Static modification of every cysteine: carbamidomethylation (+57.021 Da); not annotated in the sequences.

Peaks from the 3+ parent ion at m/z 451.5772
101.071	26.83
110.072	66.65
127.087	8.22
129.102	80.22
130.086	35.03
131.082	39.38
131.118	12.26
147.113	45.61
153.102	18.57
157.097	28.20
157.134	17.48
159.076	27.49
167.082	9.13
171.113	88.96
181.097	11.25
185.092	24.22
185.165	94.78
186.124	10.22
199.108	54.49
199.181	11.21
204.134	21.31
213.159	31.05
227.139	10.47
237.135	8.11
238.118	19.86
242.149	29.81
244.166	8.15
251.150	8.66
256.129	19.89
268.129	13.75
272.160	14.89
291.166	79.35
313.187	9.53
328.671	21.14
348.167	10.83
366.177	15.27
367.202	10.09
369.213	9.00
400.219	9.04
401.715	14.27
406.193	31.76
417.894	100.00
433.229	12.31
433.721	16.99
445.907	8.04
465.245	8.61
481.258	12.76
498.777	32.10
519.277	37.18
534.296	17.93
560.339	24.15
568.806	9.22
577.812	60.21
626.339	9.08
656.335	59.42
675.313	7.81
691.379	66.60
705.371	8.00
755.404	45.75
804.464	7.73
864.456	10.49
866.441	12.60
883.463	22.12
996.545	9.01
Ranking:
  TPSALQVHLDSGK | 99%
Molecular formula: C58H97N17O20 | Calculated monoisotopic mass: 1351.7096 Da | Matched intensity: 77% | Bond coverage: 12 of 12 | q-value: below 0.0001 | Protein: DNA-binding protein (VSAL_I2145, B6EIG2) | Measured neutral mass: 1351.710 Da | Order not shown by the fragments: none
Ion assignments: y_12 3+ 417.89 | a_2 171.11 | y_1-H2O 129.10 | y_3 291.17 | H immonium 110.07 | y_11 2+ 577.81 | y_6 656.34 | b_2 199.11 | y_7 755.40 | y_1 147.11 | int. SA-CO 131.08 | y_5 519.28 | y_1-NH3 130.09 | y_9 2+ 498.78 | y_4 406.19 | int. LQ 242.15 | int. PS-CO 157.10 | int. SA 159.08 | Q immonium 101.07 | int. PS 185.09 | y_8 883.46 | y_2 204.13 | y_6 2+ 328.67 | int. PSA 256.13 | int. PSA-H2O 238.12 | y_10 2+ 534.30 | y_8-NH3 2+ 433.72 | int. HLD 366.18 | int. SAL 272.16 | b_3-H2O 268.13 | y_8-NH3 866.44 | y_8-H2O 2+ 433.23 | b_2-H2O 181.10 | y_2-H2O 186.12 | int. ALQ 313.19 | y_11-H2O 2+ 568.81 | int. PS-H2O 167.08 | y_12 2+ 626.34 | int. SALQ 400.22 | y_9 996.55 | int. PSAL 369.21 | int. HL 251.15 | int. VHLD 465.25 | int. VH 237.14

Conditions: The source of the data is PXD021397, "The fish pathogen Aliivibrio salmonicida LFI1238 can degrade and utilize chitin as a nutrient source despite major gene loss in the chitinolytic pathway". Sample: Aliivibrio salmonicida LFI1238. The peptides result from digestion with trypsin. MS/MS on Q Exactive, fragmentation by HCD.